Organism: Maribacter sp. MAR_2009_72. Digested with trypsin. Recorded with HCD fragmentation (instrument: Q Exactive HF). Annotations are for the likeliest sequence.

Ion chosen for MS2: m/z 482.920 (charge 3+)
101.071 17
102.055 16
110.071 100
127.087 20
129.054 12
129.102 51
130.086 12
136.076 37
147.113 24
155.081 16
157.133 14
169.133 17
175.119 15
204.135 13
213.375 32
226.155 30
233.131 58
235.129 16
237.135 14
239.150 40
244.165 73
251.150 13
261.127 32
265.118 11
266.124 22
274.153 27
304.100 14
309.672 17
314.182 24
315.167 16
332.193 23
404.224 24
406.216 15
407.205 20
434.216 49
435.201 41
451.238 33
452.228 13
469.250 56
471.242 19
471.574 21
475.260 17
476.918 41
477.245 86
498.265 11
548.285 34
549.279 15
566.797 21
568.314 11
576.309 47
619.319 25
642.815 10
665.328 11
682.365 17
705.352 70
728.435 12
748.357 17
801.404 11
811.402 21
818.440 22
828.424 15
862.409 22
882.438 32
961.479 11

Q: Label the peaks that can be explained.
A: 147.113: y1; 204.135: y2; 332.193: y3; 469.250: y4; 235.129: y4²⁺; 568.314: y5; 682.365: y6; 811.402: y7; 882.438: y8; 498.265: y9²⁺; 566.797: y10²⁺; 315.167: b3; 452.228: b4; 129.102: y1-H2O; 130.086: y1-NH3; 314.182: y3-H2O; 451.238: y4-H2O; 665.328: y6-NH3; 434.216: b4-H2O; 435.201: b4-NH3; 548.285: b5-NH3; 274.153: b5-H2O²⁺; 619.319: b6-NH3; 309.672: b6-H2O²⁺; 748.357: b7-NH3; 862.409: b8-NH3; 961.479: b9-NH3; 549.279: b10-H2O²⁺; 101.071: a1; 476.918: precursor-H2O³⁺; 477.245: precursor-NH3³⁺; 237.135: int. VH; 251.150: int. HL; 266.124: int. HQ; 102.055: immonium E; 110.071: immonium H

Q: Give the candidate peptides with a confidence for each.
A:
* QSVHLAENVHQGK, firm, 99%

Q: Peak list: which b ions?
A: b3 and b4.

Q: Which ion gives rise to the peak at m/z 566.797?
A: Assignment for m/z 566.797: y10²⁺, i.e. the last 10 residues (HLAENVHQGK), charge 2+.

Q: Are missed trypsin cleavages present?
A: None.

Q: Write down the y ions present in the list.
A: y1, y2, y3, y4, y5, y6, y7, y8, y9 and y10.